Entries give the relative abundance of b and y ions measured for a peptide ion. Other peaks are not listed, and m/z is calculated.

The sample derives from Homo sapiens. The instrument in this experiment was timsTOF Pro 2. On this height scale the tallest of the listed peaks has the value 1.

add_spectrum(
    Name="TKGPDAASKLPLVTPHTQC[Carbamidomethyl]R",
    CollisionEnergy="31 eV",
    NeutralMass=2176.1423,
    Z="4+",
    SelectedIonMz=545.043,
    ms2=[
    (335.150,0.366,"y2"),
    (351.161,0.553,"y5²⁺"),
    (399.687,0.764,"y6²⁺"),
    (450.211,0.593,"y7²⁺"),
    (463.208,0.602,"y3"),
    (499.251,1.000,"b5"),
    (499.745,0.089,"y8²⁺"),
    (556.287,0.187,"y9²⁺"),
    (564.256,0.618,"y4"),
    (570.288,0.211,"b6"),
    (604.814,0.342,"y10²⁺"),
    (641.325,0.309,"b7"),
    (661.356,0.390,"y11²⁺"),
    (701.315,0.260,"y5"),
    (728.357,0.179,"b8"),
    (798.368,0.756,"y6"),
    (856.452,0.081,"b9"),
    (899.415,0.203,"y7"),
    (969.536,0.179,"b10"),
    (998.484,0.195,"y8"),
    (1111.568,0.081,"y9"),
    (1208.620,0.374,"y10")
]
)

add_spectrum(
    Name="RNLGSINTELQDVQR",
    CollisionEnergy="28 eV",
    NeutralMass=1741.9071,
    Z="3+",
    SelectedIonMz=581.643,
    ms2=[
    (303.178,0.216,"y2"),
    (379.711,0.341,"y6²⁺"),
    (384.235,0.395,"b3"),
    (402.246,0.346,"y3"),
    (428.735,0.481,"b8²⁺"),
    (441.257,0.303,"b4"),
    (493.257,0.178,"b9²⁺"),
    (494.757,0.313,"y8²⁺"),
    (517.273,0.908,"y4"),
    (528.289,0.762,"b5"),
    (641.373,0.438,"b6"),
    (645.331,1.000,"y5"),
    (755.416,0.351,"b7"),
    (758.416,0.627,"y6"),
    (856.464,0.205,"b8"),
    (887.458,0.335,"y7"),
    (985.506,0.395,"b9"),
    (988.506,0.227,"y8"),
    (1098.590,0.313,"b10"),
    (1102.549,0.324,"y9"),
    (1341.676,0.114,"b12")
]
)

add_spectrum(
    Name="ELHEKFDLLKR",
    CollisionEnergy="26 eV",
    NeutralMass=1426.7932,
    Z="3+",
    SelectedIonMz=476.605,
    ms2=[
    (380.193,0.428,"b3"),
    (416.298,0.238,"y3"),
    (529.382,1.000,"y4"),
    (593.341,0.274,"y9²⁺"),
    (644.409,0.155,"y5"),
    (791.477,0.310,"y6"),
    (919.572,0.488,"y7")
]
)

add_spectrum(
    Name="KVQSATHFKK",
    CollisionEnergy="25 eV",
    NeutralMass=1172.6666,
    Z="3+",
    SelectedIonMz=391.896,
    ms2=[
    (409.730,0.330,"y7²⁺"),
    (422.276,1.000,"y3"),
    (514.288,0.526,"b9²⁺"),
    (514.298,0.598,"b5"),
    (559.335,0.412,"y4"),
    (615.346,0.587,"b6"),
    (660.383,0.639,"y5"),
    (731.420,0.309,"y6"),
    (818.452,1.000,"y7"),
    (946.510,0.814,"y8")
]
)

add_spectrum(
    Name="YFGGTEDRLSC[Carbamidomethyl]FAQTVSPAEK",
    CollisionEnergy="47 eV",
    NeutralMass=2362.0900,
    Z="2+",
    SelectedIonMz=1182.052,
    ms2=[
    (444.245,0.267,"y4"),
    (531.277,1.000,"y5"),
    (731.393,0.222,"y7"),
    (859.452,0.911,"y8"),
    (930.489,0.556,"y9"),
    (1126.516,0.800,"b10"),
    (1286.547,0.267,"b11"),
    (1433.615,0.978,"b12"),
    (1632.711,0.978,"b14")
]
)

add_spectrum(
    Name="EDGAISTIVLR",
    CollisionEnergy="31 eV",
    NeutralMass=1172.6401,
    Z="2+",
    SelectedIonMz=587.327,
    ms2=[
    (302.098,0.047,"b3"),
    (373.135,0.112,"b4"),
    (387.271,0.207,"y3"),
    (486.219,0.091,"b5"),
    (500.355,0.336,"y4"),
    (601.403,0.366,"y5"),
    (688.435,1.000,"y6"),
    (801.519,0.220,"y7"),
    (872.556,0.112,"y8"),
    (929.578,0.289,"y9")
]
)

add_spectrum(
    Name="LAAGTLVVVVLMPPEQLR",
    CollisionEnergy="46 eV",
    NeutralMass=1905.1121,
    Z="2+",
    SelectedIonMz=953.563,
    ms2=[
    (414.235,0.104,"b5"),
    (527.319,0.200,"b6"),
    (545.304,0.104,"y4"),
    (626.387,0.316,"b7"),
    (642.357,0.088,"y5"),
    (725.456,0.224,"b8"),
    (739.410,1.000,"y6"),
    (824.524,0.112,"b9"),
    (870.450,0.352,"y7"),
    (923.592,0.048,"b10"),
    (983.534,0.168,"y8"),
    (1036.677,0.128,"b11"),
    (1082.603,0.540,"y9"),
    (1167.717,0.056,"b12"),
    (1181.671,0.044,"y10"),
    (1280.740,0.204,"y11"),
    (1379.808,0.080,"y12")
]
)

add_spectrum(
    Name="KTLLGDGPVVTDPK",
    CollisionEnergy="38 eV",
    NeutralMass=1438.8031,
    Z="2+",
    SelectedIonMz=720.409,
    ms2=[
    (244.166,0.455,"y2"),
    (343.234,0.418,"b3"),
    (359.193,0.482,"y3"),
    (456.318,0.209,"b4"),
    (460.240,0.618,"y4"),
    (513.340,0.473,"b5"),
    (559.309,0.446,"y5"),
    (628.366,1.000,"b6"),
    (685.388,0.391,"b7"),
    (755.430,0.727,"y7"),
    (812.451,0.464,"y8"),
    (881.509,0.182,"b9"),
    (927.478,0.336,"y9"),
    (980.578,0.191,"b10"),
    (984.500,0.673,"y10"),
    (1081.625,0.318,"b11"),
    (1097.584,0.191,"y11"),
    (1196.652,0.491,"b12"),
    (1210.668,0.227,"y12"),
    (1293.705,0.100,"b13"),
    (1311.715,0.200,"y13")
]
)

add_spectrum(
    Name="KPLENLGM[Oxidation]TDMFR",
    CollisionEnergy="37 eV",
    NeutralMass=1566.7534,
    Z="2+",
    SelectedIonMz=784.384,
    ms2=[
    (339.239,0.522,"b3"),
    (453.228,1.000,"y3"),
    (468.282,0.311,"b4"),
    (568.255,0.267,"y4"),
    (582.325,0.444,"b5"),
    (669.302,0.500,"y5"),
    (695.409,0.144,"b6"),
    (873.359,0.767,"y7"),
    (986.443,0.156,"y8"),
    (1100.486,0.256,"y9"),
    (1115.540,0.233,"b10"),
    (1229.529,0.422,"y10"),
    (1342.613,0.456,"y11"),
    (1439.666,0.467,"y12")
]
)

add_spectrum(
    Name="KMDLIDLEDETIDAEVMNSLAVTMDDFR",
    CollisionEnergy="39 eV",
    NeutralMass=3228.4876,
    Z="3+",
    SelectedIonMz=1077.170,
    ms2=[
    (322.187,0.323,"y2"),
    (375.170,0.134,"b3"),
    (437.214,0.368,"y3"),
    (488.254,0.284,"b4"),
    (537.263,0.761,"b9²⁺"),
    (552.241,0.632,"y4"),
    (601.338,0.438,"b5"),
    (634.801,0.453,"y11²⁺"),
    (652.308,0.055,"b11²⁺"),
    (683.282,0.632,"y5"),
    (716.365,0.055,"b6"),
    (784.329,1.000,"y6"),
    (801.882,0.114,"b14²⁺"),
    (829.449,0.164,"b7"),
    (866.403,0.159,"b15²⁺"),
    (883.398,0.448,"y7"),
    (907.408,0.308,"y16²⁺"),
    (915.938,0.463,"b16²⁺"),
    (954.435,0.299,"y8"),
    (958.491,0.224,"b8"),
    (981.458,0.174,"b17²⁺"),
    (1038.479,0.289,"b18²⁺"),
    (1067.519,0.318,"y9"),
    (1081.995,0.129,"b19²⁺"),
    (1138.537,0.323,"b20²⁺"),
    (1154.551,0.244,"y10"),
    (1174.056,0.328,"b21²⁺"),
    (1202.561,0.144,"b10"),
    (1223.590,0.378,"b22²⁺"),
    (1268.594,0.050,"y11"),
    (1274.114,0.109,"b23²⁺"),
    (1303.609,0.099,"b11"),
    (1315.086,0.224,"y23²⁺"),
    (1339.634,0.134,"b24²⁺"),
    (1397.148,0.129,"b25²⁺"),
    (1399.634,0.209,"y12"),
    (1416.693,0.254,"b12"),
    (1531.720,0.050,"b13"),
    (1602.757,0.104,"b14"),
    (1627.745,0.050,"y14")
]
)

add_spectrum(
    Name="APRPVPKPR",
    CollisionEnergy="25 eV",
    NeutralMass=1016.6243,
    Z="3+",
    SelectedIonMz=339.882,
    ms2=[
    (272.172,1.000,"y2"),
    (325.198,0.786,"b3"),
    (400.267,0.514,"y3"),
    (422.251,0.800,"b4"),
    (422.264,0.957,"b8²⁺"),
    (497.319,0.929,"y4"),
    (521.319,0.186,"b5")
]
)